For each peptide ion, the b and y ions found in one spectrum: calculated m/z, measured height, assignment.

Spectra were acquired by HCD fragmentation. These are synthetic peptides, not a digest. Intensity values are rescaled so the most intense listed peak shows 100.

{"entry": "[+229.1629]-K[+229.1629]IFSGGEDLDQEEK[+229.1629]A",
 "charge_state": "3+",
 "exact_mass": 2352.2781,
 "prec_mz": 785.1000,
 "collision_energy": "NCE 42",
 "masses": [294.22, 350.76, 424.29, 447.31, 467.81, 496.32, 524.83, 576.36, 587.43, 589.35, 646.87, 700.51, 703.41, 705.40, 760.92, 824.95, 833.46, 847.58, 934.61, 948.48, 991.63, 1048.66, 1061.57, 1176.59, 1177.70, 1292.73, 1419.68, 1506.71, 1520.84],
 "heights": [66, 43, 39, 72, 26, 20, 20, 44, 61, 23, 100, 15, 6, 26, 30, 3, 19, 10, 5, 14, 4, 4, 5, 2, 4, 12, 1, 1, 4],
 "annotation": ["b1^2", "b2^2", "b3^2", "y2", "b4^2", "b5^2", "b6^2", "y3", "b1", "b7^2", "b8^2", "b2", "b9^2", "y4", "b10^2", "b11^2", "y5", "b3", "b4", "y6", "b5", "b6", "y7", "y8", "b7", "b8", "y11", "y12", "b10"]}

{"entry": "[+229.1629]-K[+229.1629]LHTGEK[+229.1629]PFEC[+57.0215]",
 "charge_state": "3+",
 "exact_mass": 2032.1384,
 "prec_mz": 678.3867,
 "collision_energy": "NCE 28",
 "masses": [179.05, 294.22, 308.09, 350.76, 419.29, 469.81, 498.32, 552.21, 562.85, 587.43, 598.79, 667.32, 723.87, 741.47, 837.57, 909.47, 928.06, 1038.51, 1095.53, 1196.58, 1333.64],
 "heights": [48, 12, 6, 31, 100, 52, 21, 58, 42, 12, 8, 17, 8, 87, 10, 19, 12, 8, 19, 29, 8],
 "annotation": ["y1", "b1^2", "y2", "b2^2", "b3^2", "b4^2", "b5^2", "y4", "b6^2", "b1", "y8^2", "y9^2", "y10^2", "b7^2", "b3", "y5", "b10^2", "y6", "y7", "y8", "y9"]}

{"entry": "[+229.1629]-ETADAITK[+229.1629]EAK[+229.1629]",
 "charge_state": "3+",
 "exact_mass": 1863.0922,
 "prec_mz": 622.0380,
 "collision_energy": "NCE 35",
 "masses": [359.21, 376.28, 447.31, 460.26, 467.31, 517.83, 531.30, 574.38, 576.36, 609.89, 644.88, 646.32, 667.41, 702.93, 709.40, 717.36, 744.92, 753.45, 830.45, 931.49, 933.61, 1034.66],
 "heights": [38, 23, 36, 15, 11, 27, 9, 9, 21, 100, 12, 75, 9, 11, 20, 19, 11, 29, 12, 4, 4, 6],
 "annotation": ["b1", "y1", "y2", "b2", "y4^2", "y5^2", "b3", "y6^2", "y3", "y7^2", "b8^2", "b4", "y8^2", "y9^2", "b9^2", "b5", "b10^2", "y10^2", "b6", "b7", "y4", "y5"]}

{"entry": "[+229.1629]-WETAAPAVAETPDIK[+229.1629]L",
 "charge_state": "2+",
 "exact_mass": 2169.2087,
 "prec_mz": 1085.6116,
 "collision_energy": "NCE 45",
 "masses": [416.25, 489.36, 545.29, 602.44, 646.34, 717.38, 788.41, 814.52, 885.47, 915.57, 956.50, 1055.57],
 "heights": [61, 45, 100, 31, 86, 58, 37, 14, 3, 2, 8, 1],
 "annotation": ["b1", "y2", "b2", "y3", "b3", "b4", "b5", "y5", "b6", "y6", "b7", "b8"]}

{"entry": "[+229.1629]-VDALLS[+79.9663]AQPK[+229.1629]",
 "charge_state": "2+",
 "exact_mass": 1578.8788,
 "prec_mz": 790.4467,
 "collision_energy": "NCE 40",
 "masses": [329.24, 376.28, 444.27, 473.33, 515.30, 601.39, 628.39, 672.42, 741.47],
 "heights": [19, 20, 65, 100, 43, 7, 35, 6, 61],
 "annotation": ["b1", "y1", "b2", "y2", "b3", "y3", "b4", "y4", "b5"]}

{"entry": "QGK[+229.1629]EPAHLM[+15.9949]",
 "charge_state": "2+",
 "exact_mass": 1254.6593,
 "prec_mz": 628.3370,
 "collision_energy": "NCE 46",
 "masses": [166.05, 279.14, 416.20, 489.27, 543.35, 672.39, 769.44, 840.48],
 "heights": [100, 29, 31, 34, 54, 76, 17, 46],
 "annotation": ["y1", "y2", "y3", "b7^2", "b3", "b4", "b5", "b6"]}